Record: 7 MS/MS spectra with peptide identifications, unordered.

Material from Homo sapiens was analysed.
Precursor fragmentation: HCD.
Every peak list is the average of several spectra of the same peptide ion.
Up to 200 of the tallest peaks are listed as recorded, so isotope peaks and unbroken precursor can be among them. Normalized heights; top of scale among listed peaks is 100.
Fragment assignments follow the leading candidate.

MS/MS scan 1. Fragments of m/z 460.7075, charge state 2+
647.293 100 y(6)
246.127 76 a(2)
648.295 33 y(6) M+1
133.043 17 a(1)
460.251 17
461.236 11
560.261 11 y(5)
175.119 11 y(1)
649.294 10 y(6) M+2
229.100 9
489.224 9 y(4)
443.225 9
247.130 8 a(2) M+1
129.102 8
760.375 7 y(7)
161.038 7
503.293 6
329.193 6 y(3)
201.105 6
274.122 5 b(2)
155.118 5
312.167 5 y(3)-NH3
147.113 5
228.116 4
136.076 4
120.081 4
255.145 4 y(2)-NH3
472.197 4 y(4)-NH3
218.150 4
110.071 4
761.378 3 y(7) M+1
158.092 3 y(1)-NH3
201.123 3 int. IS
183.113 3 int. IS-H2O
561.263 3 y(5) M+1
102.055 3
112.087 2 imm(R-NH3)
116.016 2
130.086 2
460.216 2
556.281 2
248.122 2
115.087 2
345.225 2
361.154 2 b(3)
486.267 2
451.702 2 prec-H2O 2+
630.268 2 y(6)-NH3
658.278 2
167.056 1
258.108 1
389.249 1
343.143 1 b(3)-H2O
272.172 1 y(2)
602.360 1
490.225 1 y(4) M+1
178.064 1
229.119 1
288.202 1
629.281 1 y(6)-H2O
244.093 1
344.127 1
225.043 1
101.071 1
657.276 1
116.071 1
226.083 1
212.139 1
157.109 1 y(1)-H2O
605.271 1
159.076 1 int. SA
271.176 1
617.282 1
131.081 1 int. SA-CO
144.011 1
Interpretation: C[Carbamidomethyl]ISAC[Carbamidomethyl]GPR
Conf.: 99%

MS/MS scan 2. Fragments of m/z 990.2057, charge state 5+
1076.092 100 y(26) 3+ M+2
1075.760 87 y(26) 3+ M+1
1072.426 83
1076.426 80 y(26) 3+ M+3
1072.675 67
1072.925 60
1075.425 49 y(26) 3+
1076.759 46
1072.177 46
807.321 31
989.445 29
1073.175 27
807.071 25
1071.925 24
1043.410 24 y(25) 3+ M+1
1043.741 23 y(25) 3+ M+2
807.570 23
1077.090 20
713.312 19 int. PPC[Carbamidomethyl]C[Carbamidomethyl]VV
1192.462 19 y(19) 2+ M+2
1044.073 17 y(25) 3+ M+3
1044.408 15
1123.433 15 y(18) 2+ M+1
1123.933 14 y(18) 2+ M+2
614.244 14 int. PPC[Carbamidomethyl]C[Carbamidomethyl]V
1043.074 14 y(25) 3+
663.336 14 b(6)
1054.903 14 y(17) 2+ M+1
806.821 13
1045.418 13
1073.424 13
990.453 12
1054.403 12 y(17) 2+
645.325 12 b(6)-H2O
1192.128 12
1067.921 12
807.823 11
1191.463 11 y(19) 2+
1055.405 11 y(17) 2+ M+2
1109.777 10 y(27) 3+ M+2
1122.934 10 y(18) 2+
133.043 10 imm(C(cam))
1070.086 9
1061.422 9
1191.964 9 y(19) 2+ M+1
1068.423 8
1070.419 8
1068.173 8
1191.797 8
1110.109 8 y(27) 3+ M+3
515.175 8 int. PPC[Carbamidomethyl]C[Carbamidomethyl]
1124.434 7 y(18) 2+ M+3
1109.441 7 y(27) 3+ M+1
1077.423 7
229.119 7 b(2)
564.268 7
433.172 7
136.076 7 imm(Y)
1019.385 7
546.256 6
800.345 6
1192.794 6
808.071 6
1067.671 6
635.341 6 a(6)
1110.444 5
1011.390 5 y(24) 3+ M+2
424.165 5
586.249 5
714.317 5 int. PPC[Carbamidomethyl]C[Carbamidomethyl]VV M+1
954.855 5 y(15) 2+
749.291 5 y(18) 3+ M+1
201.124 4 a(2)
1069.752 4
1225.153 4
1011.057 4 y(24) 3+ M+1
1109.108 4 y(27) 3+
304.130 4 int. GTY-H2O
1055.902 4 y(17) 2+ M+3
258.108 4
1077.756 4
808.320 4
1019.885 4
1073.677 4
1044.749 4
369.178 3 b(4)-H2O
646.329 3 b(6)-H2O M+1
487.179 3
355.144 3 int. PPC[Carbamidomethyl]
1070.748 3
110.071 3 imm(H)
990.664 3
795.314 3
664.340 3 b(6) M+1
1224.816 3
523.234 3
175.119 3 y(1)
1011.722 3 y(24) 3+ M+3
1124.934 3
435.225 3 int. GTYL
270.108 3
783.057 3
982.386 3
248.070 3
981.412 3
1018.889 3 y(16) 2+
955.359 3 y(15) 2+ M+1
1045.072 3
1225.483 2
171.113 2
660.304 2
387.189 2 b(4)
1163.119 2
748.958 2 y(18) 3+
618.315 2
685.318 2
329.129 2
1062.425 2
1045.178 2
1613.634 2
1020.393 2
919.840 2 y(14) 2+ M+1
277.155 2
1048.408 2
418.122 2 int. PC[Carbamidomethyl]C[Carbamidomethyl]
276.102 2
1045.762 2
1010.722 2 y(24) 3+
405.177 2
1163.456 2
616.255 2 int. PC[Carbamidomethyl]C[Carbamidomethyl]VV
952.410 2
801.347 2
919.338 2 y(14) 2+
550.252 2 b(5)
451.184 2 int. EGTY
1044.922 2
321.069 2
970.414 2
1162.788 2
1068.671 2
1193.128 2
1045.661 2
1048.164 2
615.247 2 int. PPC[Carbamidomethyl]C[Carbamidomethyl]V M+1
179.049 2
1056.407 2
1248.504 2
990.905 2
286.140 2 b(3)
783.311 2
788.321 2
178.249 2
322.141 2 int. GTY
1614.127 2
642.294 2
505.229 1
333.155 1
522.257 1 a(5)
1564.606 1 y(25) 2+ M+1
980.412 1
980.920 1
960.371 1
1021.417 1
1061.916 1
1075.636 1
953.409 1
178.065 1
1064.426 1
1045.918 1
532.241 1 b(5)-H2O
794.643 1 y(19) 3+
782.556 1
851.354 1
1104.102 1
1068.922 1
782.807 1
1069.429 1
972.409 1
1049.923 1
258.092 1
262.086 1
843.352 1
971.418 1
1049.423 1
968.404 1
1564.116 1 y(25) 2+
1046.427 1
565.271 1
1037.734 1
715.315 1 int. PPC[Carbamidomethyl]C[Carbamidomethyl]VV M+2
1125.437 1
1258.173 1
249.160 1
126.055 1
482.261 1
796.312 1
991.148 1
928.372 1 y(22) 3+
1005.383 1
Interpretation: VEGTYLPPC[Carbamidomethyl]C[Carbamidomethyl]VVSC[Carbamidomethyl]TPPSC[Carbamidomethyl]C[Carbamidomethyl]QLHHAQASC[Carbamidomethyl]C[Carbamidomethyl]RPSYC[Carbamidomethyl]GQSC[Carbamidomethyl]C[Carbamidomethyl]R
Conf.: 90%

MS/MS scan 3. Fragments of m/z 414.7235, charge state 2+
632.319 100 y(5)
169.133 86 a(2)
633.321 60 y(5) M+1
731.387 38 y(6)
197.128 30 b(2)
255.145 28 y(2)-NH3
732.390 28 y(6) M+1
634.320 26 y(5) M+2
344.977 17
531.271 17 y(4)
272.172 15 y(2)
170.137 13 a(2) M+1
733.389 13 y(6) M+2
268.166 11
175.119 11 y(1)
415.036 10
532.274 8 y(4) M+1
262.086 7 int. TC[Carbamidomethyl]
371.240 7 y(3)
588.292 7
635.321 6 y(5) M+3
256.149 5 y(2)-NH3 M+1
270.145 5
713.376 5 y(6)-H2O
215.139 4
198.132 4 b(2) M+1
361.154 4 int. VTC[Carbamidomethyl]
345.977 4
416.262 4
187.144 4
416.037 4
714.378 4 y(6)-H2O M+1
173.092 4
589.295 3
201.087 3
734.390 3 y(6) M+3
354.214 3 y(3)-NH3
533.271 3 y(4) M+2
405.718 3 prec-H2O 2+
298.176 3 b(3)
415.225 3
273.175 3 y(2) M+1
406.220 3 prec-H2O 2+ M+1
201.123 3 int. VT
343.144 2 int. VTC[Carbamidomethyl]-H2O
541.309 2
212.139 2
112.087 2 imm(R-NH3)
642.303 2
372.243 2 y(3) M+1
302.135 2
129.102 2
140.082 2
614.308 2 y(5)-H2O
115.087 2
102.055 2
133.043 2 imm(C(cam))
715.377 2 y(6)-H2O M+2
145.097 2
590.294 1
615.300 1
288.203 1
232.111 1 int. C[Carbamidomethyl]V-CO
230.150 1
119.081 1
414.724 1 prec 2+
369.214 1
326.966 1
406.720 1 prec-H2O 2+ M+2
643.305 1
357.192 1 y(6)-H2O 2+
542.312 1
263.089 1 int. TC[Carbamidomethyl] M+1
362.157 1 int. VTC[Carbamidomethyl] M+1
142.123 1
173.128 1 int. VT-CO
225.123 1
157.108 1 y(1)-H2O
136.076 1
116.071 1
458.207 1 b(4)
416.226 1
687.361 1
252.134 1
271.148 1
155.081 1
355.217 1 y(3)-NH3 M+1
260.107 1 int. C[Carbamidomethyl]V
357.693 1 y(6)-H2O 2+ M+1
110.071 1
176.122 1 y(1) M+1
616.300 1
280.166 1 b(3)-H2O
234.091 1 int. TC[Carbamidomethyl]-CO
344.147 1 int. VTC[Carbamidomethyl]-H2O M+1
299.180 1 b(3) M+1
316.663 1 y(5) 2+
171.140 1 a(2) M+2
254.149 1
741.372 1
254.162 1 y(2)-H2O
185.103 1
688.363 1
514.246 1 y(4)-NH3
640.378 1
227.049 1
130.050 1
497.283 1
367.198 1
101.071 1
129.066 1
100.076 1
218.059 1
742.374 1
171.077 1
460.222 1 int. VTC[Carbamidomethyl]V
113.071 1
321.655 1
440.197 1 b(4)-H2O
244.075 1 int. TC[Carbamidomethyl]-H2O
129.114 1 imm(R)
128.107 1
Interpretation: PVTC[Carbamidomethyl]VPR
Conf.: 99%

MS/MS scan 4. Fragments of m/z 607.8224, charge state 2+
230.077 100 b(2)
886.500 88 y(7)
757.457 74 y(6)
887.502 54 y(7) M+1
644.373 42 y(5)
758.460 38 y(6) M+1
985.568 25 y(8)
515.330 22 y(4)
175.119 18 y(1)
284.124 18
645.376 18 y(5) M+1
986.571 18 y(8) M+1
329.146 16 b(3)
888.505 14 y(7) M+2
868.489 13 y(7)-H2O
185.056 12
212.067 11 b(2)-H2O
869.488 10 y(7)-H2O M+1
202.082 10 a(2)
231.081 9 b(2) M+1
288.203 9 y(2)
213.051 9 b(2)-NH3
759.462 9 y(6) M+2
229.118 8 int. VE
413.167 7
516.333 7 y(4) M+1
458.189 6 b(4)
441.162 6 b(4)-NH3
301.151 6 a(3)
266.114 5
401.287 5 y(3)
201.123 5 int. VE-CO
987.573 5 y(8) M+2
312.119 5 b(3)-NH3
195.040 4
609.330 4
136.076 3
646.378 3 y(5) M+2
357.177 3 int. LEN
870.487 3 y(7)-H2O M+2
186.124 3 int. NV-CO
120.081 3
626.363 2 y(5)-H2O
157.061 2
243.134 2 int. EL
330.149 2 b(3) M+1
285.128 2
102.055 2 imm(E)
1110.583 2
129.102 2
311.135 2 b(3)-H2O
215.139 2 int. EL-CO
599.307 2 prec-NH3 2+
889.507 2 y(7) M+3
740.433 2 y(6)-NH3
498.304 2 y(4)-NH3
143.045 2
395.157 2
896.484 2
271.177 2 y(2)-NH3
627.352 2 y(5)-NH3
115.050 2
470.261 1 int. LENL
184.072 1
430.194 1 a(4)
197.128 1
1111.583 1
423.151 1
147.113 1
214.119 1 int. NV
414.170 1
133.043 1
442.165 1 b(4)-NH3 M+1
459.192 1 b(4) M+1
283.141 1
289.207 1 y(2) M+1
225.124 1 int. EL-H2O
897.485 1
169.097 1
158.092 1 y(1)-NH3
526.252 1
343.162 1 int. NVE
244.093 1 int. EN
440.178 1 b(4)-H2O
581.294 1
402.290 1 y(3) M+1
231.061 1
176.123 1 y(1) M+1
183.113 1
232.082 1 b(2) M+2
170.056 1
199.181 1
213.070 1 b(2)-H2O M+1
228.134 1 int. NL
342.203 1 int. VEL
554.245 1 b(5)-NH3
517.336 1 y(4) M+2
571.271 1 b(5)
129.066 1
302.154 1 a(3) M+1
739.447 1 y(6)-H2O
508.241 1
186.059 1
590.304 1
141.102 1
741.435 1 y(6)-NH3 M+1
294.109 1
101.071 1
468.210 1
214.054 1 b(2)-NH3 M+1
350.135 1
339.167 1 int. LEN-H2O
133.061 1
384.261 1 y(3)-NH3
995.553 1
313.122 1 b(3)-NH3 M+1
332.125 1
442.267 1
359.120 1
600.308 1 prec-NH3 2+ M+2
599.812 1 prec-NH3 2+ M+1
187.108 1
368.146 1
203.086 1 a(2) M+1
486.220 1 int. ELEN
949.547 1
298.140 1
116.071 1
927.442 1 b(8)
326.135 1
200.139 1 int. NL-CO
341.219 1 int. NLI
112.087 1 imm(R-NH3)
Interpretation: DNVELENLIR
Conf.: 99%

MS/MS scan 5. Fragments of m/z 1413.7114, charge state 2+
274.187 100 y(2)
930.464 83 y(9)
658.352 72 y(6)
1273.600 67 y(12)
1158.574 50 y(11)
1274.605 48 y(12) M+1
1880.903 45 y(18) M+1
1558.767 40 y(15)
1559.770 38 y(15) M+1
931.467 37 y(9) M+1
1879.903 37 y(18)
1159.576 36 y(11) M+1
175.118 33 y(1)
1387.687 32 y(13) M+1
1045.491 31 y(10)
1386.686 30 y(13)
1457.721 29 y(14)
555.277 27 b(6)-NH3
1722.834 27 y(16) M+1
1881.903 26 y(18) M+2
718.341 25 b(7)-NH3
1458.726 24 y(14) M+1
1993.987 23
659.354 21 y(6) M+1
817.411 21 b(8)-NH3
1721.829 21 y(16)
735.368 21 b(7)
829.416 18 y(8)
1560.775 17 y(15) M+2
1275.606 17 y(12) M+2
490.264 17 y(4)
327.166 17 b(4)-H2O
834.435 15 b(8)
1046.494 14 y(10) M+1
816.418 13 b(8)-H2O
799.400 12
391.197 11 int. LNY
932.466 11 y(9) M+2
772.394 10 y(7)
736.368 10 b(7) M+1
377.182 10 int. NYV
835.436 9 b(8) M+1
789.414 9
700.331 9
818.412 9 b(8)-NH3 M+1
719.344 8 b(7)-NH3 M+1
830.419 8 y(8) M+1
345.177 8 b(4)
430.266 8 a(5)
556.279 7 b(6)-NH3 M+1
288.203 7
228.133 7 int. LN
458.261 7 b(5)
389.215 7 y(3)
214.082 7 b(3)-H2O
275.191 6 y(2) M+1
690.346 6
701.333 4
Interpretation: GSSLLNYVLGTYTAIDLDTGNPATDVR
Conf.: 99%

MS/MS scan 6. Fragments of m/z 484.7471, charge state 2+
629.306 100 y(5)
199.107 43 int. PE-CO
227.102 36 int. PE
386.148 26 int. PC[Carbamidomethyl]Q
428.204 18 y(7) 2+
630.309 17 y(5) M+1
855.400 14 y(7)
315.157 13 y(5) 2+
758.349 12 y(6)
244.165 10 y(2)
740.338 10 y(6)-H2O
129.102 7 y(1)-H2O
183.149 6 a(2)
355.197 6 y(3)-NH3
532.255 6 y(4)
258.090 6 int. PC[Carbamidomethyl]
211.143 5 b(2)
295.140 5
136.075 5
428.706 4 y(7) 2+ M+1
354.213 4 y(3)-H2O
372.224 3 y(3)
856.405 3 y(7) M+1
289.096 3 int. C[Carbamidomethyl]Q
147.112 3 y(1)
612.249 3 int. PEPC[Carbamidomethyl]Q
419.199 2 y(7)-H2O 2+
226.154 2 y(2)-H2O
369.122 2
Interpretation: IPEPC[Carbamidomethyl]QPK
Conf.: 99%

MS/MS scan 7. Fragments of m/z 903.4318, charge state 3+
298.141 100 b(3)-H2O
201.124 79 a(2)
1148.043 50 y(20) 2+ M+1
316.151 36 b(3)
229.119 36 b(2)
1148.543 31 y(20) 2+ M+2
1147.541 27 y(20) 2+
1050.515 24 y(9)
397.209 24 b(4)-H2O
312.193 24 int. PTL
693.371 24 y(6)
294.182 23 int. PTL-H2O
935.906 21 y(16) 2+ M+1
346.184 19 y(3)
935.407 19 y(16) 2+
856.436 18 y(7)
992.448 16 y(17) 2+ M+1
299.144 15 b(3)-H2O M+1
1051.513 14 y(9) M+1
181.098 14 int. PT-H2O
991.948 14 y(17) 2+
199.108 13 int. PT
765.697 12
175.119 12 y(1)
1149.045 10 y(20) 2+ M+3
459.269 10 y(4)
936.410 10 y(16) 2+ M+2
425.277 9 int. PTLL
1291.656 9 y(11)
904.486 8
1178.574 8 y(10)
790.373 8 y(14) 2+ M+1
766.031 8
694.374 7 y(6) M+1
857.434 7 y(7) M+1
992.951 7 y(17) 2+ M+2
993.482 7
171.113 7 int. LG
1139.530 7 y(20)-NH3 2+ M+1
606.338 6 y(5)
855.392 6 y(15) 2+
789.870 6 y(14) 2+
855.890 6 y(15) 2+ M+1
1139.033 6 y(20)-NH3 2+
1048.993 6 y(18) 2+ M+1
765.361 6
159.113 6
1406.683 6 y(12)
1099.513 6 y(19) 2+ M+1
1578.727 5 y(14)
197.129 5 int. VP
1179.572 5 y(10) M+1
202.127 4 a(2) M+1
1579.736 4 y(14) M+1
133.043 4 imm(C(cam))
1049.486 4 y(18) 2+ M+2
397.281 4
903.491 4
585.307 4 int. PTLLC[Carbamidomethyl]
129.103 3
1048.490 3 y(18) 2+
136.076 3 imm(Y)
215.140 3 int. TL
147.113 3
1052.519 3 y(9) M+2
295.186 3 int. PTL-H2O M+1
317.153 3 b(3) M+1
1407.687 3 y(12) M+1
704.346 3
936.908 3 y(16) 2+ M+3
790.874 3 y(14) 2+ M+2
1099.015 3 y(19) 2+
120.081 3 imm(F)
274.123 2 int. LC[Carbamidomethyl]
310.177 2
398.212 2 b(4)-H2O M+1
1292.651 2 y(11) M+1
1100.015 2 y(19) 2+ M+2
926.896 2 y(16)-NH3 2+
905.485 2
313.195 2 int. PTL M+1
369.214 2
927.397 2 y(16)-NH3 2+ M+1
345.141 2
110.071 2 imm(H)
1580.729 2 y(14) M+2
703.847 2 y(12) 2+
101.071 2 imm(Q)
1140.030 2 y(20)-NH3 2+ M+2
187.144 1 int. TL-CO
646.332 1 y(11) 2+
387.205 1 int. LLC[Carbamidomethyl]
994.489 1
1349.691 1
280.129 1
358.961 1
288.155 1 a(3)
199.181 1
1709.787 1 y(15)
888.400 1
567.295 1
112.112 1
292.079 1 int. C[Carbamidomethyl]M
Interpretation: DISVPTLLC[Carbamidomethyl]MGDDLQGHYSFLGNR
Conf.: 99%